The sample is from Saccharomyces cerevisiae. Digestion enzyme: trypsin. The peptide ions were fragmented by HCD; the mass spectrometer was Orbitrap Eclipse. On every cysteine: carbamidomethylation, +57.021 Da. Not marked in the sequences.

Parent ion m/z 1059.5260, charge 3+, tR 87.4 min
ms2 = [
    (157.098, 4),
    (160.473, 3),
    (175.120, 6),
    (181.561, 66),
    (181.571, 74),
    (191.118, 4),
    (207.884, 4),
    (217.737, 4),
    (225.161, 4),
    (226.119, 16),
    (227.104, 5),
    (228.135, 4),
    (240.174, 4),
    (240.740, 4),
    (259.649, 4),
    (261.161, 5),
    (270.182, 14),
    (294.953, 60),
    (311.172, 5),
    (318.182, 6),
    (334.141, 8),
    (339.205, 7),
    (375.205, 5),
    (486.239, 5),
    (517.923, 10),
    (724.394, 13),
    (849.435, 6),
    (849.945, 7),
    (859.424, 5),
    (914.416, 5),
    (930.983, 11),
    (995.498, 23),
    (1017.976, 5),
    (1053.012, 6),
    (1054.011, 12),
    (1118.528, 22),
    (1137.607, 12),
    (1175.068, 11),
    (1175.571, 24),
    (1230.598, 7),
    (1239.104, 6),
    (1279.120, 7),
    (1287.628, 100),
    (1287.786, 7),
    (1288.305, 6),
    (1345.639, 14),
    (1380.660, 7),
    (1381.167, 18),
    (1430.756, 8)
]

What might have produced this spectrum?
VGLFADPQIMDEYSYPGRPQIVNYFTR (near certain)

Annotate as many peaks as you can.
b2 157.10
y1 175.12
b3 270.18
internal GLF 318.18
internal FAD 334.14
internal PQI 339.21
y12^2+ 724.39
y14^2+ 849.44
y15^2+ 930.98
y16^2+ 995.50
y17^2+ 1053.01
y18^2+ 1118.53
y9 1137.61
y19^2+ 1175.07
y19^2+ iso1 1175.57
b22-NH3^2+ 1230.60
b22^2+ 1239.10
y21-NH3^2+ 1279.12
y21^2+ 1287.63
y23^2+ 1380.66
y23^2+ iso1 1381.17
y12-NH3 1430.76

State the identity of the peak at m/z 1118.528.
The ion y18^2+ gives the peak at m/z 1118.528; it corresponds to the last 18 residues (MDEYSYPGRPQIVNYFTR), charge 2+.

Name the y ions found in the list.
y1, y9, y12, y14, y15, y16, y17, y18, y19, y21 and y23.

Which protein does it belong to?
Cell division control protein 1 (CDC1, P40986), residues 90 to 116.